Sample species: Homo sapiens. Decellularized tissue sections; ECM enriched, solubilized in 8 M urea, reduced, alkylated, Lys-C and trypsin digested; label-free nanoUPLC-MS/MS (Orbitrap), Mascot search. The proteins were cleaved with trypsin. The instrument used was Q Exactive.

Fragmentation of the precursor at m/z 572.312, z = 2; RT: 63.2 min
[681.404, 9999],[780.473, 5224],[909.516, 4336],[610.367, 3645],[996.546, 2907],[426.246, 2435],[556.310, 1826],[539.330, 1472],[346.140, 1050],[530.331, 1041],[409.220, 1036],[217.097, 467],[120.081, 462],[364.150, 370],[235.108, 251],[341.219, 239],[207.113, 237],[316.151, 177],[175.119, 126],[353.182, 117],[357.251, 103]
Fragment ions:
ion	m/z
y1	175.119
y4	426.246
y5	539.330
y6	610.367
y7	681.404
y8	780.473
y9	909.516
y10	996.546
b2	235.108
b3	364.150
y4-NH3	409.220
b2-H2O	217.097
b3-H2O	346.140
a2	207.113
SEV internal	316.151
immonium F	120.081
Proposed sequence: FSEVAALPGPR
P(correct): 99%
Share of listed intensity explained: 91%
Bonds covered: 8 of 10
Order not shown by the fragments: P8-P10